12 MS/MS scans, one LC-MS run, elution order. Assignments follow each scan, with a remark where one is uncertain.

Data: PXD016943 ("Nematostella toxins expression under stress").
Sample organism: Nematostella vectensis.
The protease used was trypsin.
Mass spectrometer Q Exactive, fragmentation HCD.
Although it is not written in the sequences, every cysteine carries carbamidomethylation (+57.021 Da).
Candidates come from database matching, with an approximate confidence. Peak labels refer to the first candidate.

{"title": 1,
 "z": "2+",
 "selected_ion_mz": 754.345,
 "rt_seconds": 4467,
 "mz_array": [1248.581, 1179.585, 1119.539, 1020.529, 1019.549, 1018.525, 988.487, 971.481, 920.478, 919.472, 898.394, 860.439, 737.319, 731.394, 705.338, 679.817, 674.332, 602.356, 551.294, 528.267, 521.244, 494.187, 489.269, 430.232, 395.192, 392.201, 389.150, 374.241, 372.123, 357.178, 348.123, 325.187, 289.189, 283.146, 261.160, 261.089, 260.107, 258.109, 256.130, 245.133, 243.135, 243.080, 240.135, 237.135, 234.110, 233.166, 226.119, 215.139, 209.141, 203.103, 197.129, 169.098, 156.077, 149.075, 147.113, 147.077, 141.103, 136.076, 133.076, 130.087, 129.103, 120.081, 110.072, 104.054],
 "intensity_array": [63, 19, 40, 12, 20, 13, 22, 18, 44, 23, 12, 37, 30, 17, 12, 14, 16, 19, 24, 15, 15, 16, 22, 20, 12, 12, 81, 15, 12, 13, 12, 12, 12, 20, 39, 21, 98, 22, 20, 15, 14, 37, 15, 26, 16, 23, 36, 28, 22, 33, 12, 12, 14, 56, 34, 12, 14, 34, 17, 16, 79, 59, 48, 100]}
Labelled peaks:
147.113,y_1 +K
374.241,y_3 +QV
489.269,y_4 +D
602.356,y_5 +L
731.394,y_6 +E
860.439,y_7 +E
1119.539,y_9 +MQ
1248.581,y_10 +E
260.107,b_2 +MQ
389.150,b_3 +E
129.103,y_1-H2O
130.087,y_1-NH3
679.817,y_11-H2O^2
243.080,b_2-NH3
372.123,b_3-NH3
357.178,int LDQ
104.054,immonium M
Rank 1: MQEMQEELDQVK
How sure: very high
Mods: none | Explained intensity: 41% | Bond coverage: 8 of 11 | Termini: one end was not made by the enzyme

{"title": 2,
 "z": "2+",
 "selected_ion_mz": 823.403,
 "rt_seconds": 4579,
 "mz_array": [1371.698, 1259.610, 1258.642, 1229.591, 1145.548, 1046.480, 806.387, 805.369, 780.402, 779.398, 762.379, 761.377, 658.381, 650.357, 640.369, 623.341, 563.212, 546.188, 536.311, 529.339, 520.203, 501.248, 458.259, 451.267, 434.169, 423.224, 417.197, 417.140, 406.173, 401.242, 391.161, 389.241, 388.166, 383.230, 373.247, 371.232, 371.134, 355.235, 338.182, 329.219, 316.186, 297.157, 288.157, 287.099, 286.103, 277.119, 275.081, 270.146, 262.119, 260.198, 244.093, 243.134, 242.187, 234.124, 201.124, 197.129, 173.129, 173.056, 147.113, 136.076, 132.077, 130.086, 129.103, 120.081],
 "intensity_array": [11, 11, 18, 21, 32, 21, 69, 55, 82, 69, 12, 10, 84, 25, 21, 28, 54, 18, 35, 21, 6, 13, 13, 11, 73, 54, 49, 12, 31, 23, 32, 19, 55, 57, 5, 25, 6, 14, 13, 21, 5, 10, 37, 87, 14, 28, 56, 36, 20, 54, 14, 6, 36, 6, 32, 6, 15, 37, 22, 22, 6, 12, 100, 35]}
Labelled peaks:
147.113,y_1 +K
1046.480,y_9
1145.548,y_10 +V
1258.642,y_11 +I
1371.698,y_12 +L
275.081,b_2 +NC
388.166,b_3 +L
501.248,b_4 +I
129.103,y_1-H2O
130.086,y_1-NH3
371.134,b_3-NH3
Rank 1: NCLIVNENDLNAEK
How sure: high
Mods: only the fixed ones | Explained intensity: 18% | Bond coverage: 5 of 13 | Termini: one end was not made by the enzyme

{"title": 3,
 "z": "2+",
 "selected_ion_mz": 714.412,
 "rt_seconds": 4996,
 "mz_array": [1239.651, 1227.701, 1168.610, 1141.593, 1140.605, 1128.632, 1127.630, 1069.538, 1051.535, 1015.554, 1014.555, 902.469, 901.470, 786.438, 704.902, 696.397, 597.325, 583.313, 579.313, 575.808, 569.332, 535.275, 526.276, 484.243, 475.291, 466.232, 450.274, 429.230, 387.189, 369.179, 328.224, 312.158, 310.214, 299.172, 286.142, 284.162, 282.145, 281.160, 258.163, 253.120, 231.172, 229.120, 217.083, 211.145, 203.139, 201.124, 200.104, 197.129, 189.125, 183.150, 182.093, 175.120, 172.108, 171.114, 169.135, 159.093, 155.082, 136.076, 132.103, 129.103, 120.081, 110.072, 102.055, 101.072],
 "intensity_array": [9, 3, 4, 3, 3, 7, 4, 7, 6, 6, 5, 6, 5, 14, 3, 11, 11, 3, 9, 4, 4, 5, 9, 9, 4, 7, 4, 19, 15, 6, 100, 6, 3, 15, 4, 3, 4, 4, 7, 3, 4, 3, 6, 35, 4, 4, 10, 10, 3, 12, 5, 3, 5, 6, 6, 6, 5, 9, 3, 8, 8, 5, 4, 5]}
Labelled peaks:
475.291,y_4
786.438,y_7 +PVD
901.470,y_8 +D
1014.555,y_9 +I
1127.630,y_10 +I
200.104,b_2 +QA
299.172,b_3 +V
129.103,y_1-H2O
182.093,b_2-H2O
281.160,b_3-H2O
282.145,b_3-NH3
101.072,a_1
172.108,a_2
704.902,p-NH3^2
902.469,y_8 13C
1015.554,y_9 13C
1128.632,y_10 13C
Rank 1: QAVIIDPVDTQVK selected as M+2
How sure: very high
Mods: none | Explained intensity: 21% | Bond coverage: 6 of 12

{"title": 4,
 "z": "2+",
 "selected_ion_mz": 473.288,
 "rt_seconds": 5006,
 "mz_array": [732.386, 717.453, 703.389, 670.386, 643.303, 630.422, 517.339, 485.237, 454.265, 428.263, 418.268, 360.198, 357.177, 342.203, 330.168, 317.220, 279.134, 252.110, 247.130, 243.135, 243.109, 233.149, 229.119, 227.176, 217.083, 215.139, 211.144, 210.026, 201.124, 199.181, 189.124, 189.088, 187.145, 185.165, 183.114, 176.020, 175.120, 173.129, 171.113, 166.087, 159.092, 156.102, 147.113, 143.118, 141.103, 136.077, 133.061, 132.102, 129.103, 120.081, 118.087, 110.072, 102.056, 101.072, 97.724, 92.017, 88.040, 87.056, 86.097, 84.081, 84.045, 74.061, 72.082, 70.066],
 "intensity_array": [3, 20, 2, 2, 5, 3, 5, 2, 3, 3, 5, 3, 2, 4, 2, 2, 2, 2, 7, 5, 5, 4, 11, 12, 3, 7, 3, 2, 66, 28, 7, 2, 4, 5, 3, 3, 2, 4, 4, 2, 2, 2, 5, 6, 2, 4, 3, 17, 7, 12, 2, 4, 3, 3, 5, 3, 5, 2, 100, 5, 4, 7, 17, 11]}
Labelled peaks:
147.113,y_1 +K
317.220,y_3 +AV
418.268,y_4 +T
517.339,y_5 +V
630.422,y_6 +L
717.453,y_7 +S
229.119,b_2 +DI
129.103,y_1-H2O
88.040,a_1
201.124,a_2
143.118,int AV-CO
171.113,int AV
72.082,immonium V
74.061,immonium T
84.081,immonium K-NH3
86.097,immonium L/I
Rank 1: DISLVTAVK
How sure: high
Mods: none | Explained intensity: 54% | Bond coverage: 6 of 8 | Termini: one end was not made by the enzyme

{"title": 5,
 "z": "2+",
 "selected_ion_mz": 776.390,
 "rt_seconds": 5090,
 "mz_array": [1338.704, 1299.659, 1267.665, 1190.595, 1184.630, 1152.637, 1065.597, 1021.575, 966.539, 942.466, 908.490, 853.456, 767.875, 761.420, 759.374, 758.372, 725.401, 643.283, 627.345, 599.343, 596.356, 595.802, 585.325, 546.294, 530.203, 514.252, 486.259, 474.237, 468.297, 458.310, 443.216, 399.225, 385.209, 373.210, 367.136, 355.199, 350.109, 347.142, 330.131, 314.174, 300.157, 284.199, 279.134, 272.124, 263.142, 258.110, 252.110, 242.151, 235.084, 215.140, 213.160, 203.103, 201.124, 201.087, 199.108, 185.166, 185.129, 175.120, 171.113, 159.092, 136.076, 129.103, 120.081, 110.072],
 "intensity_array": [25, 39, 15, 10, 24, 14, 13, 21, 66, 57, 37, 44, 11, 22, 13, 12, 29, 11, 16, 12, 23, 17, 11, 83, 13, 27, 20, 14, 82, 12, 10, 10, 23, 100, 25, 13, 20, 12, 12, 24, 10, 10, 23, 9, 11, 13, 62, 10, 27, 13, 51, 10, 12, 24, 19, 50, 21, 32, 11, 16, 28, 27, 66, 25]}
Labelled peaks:
175.120,y_1 +R
458.310,y_4 +VIA
761.420,y_7 +TSD
908.490,y_8 +F
1021.575,y_9 +L
1184.630,y_10 +Y
1299.659,y_11 +D
252.110,b_2 +NH
367.136,b_3 +D
530.203,b_4 +Y
643.283,b_5 +L
235.084,b_2-NH3
350.109,b_3-NH3
284.199,int VIA
399.225,int DVIA
110.072,immonium H
120.081,immonium F
136.076,immonium Y
Rank 1: NHDYLFTSDVIAR selected as M+1
How sure: very high
Mods: none | Explained intensity: 30% | Bond coverage: 7 of 12

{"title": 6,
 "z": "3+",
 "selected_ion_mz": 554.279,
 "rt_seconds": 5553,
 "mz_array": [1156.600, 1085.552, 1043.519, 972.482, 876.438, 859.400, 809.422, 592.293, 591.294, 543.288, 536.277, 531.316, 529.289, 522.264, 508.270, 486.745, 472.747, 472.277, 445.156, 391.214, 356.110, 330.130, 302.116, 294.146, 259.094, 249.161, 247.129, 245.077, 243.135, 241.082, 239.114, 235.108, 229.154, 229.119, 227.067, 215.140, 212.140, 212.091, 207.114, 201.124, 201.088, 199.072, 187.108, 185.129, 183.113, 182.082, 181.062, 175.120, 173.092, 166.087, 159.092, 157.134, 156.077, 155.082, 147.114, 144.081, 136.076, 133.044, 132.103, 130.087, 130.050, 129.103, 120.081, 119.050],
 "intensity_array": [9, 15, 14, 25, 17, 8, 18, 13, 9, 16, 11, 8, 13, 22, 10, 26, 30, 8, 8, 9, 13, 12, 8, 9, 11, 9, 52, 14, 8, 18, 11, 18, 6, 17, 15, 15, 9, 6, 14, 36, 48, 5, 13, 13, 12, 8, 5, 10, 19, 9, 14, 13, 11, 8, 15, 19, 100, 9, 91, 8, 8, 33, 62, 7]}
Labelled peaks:
132.103,y_1 +L
247.129,y_2 +D
239.114,b_2 +HT
972.482,b_8
486.745,b_8^2
1085.552,b_9 +I
543.288,b_9^2
1156.600,b_10 +A
229.119,y_2-H2O
330.130,int AEE
445.156,int AEED
136.076,immonium Y
Rank 1: HTKEEIYAIAEEDL
How sure: moderate

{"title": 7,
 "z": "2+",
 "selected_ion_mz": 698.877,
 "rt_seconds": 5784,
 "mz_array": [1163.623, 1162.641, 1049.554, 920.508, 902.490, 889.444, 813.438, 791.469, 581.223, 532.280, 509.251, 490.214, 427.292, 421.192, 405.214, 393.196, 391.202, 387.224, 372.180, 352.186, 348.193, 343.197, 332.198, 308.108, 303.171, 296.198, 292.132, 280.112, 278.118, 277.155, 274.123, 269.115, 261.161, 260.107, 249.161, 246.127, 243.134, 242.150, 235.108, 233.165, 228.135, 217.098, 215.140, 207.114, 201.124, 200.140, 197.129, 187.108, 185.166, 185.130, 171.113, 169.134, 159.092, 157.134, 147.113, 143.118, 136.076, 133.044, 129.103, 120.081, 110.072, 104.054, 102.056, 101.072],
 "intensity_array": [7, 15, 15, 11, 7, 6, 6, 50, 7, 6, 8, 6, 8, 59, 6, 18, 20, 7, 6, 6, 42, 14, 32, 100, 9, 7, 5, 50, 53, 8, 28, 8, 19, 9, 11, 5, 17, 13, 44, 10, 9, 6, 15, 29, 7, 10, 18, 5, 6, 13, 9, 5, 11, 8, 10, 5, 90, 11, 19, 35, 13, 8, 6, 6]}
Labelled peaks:
147.113,y_1 +K
791.469,y_7
920.508,y_8 +E
1049.554,y_9 +E
1162.641,y_10 +L
235.108,b_2 +YA
348.193,b_3 +L
129.103,y_1-H2O
217.098,b_2-H2O
207.114,a_2
372.180,int LEE
532.280,int PGTYI
102.056,immonium E
136.076,immonium Y
Rank 1: YALEEPGTYILK
How sure: high
Mods: none | Explained intensity: 31% | Bond coverage: 5 of 11 | Termini: one end was not made by the enzyme

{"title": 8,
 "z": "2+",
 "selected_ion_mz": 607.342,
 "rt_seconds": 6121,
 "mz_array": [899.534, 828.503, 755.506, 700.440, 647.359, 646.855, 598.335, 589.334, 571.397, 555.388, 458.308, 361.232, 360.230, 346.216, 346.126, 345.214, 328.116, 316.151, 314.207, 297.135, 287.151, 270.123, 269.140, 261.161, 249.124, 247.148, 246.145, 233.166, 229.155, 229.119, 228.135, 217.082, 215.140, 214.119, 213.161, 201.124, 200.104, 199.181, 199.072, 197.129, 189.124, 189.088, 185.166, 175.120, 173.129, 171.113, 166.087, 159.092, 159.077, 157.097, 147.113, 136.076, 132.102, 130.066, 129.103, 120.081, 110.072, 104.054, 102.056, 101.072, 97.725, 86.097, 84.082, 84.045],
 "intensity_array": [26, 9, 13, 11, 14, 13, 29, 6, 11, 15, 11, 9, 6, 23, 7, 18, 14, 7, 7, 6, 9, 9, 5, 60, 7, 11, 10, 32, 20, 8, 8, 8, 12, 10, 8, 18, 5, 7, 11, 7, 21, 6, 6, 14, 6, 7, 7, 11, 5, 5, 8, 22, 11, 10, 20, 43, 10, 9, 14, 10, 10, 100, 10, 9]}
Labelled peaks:
175.120,y_1 +R
458.308,y_4 +GLI
571.397,y_5 +L
700.440,y_6 +E
828.503,y_7 +Q
899.534,y_8 +A
297.135,b_2-H2O
101.072,a_1
287.151,a_2
598.335,p-H2O^2
84.045,immonium E-H2O
86.097,immonium L/I
102.056,immonium E
159.092,immonium W
Rank 1: QWAQELGLIR
How sure: high
Mods: none | Explained intensity: 30% | Bond coverage: 6 of 9 | Termini: one end was not made by the enzyme

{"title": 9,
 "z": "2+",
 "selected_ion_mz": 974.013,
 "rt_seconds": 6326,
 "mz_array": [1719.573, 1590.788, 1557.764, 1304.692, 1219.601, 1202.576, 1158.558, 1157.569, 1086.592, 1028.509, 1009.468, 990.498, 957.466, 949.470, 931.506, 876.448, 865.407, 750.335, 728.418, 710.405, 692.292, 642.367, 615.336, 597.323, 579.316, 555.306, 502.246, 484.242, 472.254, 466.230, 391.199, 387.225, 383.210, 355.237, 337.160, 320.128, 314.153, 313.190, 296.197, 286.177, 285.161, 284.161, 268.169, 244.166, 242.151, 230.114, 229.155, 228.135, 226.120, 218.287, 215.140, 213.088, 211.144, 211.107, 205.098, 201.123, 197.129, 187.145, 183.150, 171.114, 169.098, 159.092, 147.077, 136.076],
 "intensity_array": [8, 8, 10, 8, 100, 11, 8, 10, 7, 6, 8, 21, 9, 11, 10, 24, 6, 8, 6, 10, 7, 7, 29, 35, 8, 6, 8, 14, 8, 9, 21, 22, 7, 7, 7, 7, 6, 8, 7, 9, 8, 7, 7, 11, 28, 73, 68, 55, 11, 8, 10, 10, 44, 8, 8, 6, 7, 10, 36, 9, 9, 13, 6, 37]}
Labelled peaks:
230.114,y_2 +PN
472.254,y_4 +KN
750.335,y_6 +YD
1009.468,y_9 +AST
1219.601,y_11 +PL
286.177,b_3 +IAT
502.246,b_5 +ES
615.336,b_6 +L
728.418,b_7 +L
213.088,y_2-NH3
1202.576,y_11-NH3
268.169,b_3-H2O
484.242,b_5-H2O
597.323,b_6-H2O
710.405,b_7-H2O
136.076,immonium Y
Rank 1: IATESLLPLASTYDKNPN
How sure: high
Mods: none | Explained intensity: 37% | Bond coverage: 8 of 17 | Termini: one end was not made by the enzyme

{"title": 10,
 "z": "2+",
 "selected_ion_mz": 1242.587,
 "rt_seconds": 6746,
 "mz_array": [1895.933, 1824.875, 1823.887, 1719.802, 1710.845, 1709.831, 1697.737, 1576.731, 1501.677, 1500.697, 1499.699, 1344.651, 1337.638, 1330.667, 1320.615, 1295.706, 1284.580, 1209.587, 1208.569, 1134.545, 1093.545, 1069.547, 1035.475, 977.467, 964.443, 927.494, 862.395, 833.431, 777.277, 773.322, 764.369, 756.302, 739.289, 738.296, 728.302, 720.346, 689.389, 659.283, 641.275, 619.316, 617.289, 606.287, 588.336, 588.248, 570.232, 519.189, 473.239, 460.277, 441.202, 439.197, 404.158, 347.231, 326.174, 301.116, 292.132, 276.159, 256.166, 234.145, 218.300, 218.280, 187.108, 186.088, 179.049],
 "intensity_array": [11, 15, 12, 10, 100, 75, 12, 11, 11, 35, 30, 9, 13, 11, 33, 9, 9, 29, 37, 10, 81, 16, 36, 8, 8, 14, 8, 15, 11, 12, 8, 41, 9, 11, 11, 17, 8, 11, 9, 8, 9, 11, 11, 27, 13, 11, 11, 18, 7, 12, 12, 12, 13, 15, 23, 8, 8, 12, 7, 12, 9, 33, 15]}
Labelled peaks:
234.145,y_2 +SK
347.231,y_3 +L
720.346,y_6 +EED
833.431,y_7 +L
1093.545,y_9 +PY
1208.569,y_10 +D
1499.699,y_12 +YQ
1709.831,y_14 +PL
1823.887,y_15 +N
186.088,b_3 +AGG
588.248,b_7
659.283,b_8 +A
773.322,b_9 +N
439.197,b_6-H2O
570.232,b_7-H2O
641.275,b_8-H2O
756.302,b_9-NH3
1500.697,y_12 13C
1710.845,y_14 13C
1824.875,y_15 13C
Rank 1: AGGPSSMANPLYQDPYLEEDLSK selected as M+2
How sure: very high
Mods: none | Explained intensity: 53% | Bond coverage: 11 of 22

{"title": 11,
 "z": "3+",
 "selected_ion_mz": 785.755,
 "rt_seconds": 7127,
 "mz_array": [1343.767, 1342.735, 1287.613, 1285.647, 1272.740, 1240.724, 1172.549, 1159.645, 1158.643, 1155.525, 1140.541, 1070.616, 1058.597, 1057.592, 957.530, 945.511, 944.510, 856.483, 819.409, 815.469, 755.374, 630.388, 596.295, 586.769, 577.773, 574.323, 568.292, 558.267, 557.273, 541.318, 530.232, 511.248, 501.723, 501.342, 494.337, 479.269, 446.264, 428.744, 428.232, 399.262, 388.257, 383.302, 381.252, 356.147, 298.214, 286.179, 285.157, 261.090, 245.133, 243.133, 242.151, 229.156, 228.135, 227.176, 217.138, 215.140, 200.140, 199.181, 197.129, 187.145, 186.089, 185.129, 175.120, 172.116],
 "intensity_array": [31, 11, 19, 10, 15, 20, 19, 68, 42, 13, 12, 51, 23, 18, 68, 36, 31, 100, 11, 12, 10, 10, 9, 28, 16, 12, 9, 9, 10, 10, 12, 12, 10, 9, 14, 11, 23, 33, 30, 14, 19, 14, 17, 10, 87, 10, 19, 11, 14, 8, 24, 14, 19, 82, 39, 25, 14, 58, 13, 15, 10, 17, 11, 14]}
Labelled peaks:
388.257,y_4
501.342,y_5 +L
630.388,y_6 +E
856.483,y_8 +PE
428.744,y_8^2
957.530,y_9 +T
479.269,y_9^2
1070.616,y_10 +L
1240.724,y_12 +GI
501.723,b_8^2
558.267,b_9^2 +L
1172.549,b_10 +G
200.140,y_2-H2O
596.295,b_5-NH3
1155.525,b_10-NH3
577.773,b_10-H2O^2
242.151,int GLA
356.147,int PEE
Rank 1: QCKPVMEELGILTPEELGLAK
How sure: high
Mods: only the fixed ones | Explained intensity: 30% | Bond coverage: 9 of 20 | Termini: one end was not made by the enzyme

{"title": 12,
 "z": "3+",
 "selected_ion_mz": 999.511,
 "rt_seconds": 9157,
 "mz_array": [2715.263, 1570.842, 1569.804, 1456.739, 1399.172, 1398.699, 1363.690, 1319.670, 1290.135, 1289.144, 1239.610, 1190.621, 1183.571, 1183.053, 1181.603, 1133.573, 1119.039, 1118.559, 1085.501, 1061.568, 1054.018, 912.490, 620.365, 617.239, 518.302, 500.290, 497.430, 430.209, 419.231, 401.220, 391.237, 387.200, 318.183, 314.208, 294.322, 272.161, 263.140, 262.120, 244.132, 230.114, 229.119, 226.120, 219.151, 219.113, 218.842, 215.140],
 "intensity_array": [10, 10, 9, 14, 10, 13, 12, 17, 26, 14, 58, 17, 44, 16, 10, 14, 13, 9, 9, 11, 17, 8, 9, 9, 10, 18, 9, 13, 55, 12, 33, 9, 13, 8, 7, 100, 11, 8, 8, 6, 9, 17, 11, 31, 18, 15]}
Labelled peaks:
620.365,y_5
1061.568,y_9
1190.621,y_10 +E
1319.670,y_11 +E
1456.739,y_12 +H
1569.804,y_13 +L
1054.018,y_17^2
1118.559,y_18^2 +E
1183.053,y_19^2 +E
1239.610,y_20^2 +L
1289.144,y_21^2 +V
272.161,b_3 +SIA
419.231,b_4 +F
518.302,b_5 +V
401.220,b_4-H2O
500.290,b_5-H2O
391.237,a_4
215.140,int LT
219.113,int AF
318.183,int AFV
Rank 1: SIAFVLEECLTYLHEEALQEQGLFR selected as M+1
How sure: high
Mods: only the fixed ones | Explained intensity: 60% | Bond coverage: 12 of 24